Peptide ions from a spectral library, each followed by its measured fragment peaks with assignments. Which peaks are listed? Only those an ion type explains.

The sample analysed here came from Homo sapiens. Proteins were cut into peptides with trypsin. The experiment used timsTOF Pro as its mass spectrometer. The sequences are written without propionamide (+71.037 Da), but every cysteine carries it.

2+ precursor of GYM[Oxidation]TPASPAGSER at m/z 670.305
221.09;2.0 "b2"
304.13;3.5 "b3-CH4SO"
357.18;2.2 "TPAS internal"
368.13;19.9 "b3"
391.19;2.0 "y3"
436.22;7.0 "y9 2+"
441.19;2.0 "a4"
448.21;2.3 "y4"
469.18;20.6 "b4"
519.26;7.2 "y5"
551.25;11.7 "y11-H2O 2+"
616.31;27.0 "y6"
619.25;2.6 "b6-H2O"
638.30;3.4 "precursor-CH4SO 2+"
641.79;2.8 "y12 2+"
661.30;34.2 "precursor-H2O 2+"
703.34;14.6 "y7"
706.28;4.5 "b7-H2O"
724.29;3.3 "b7"
774.38;14.3 "y8"
853.42;2.7 "y9-H2O"
871.43;100.0 "y9"
972.48;32.9 "y10"
Certainty: 0.99

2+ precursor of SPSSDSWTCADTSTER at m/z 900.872
456.17;18.6 "b5-H2O"
474.19;100.0 "b5"
492.24;28.4 "y4"
543.20;24.4 "b6-H2O"
561.22;42.0 "b6"
576.25;15.7 "y5-NH3"
593.29;57.5 "y5"
708.31;43.0 "y6"
719.30;21.4 "a7"
729.28;19.2 "b7-H2O"
747.30;22.3 "b7"
779.35;63.6 "y7"
848.33;28.2 "b8"
848.36;20.7 "y15-H2O 2+"
891.86;29.1 "precursor-H2O 2+"
953.40;77.5 "y8"
1054.45;93.4 "y9"
1208.45;13.2 "b11"
Certainty: 0.98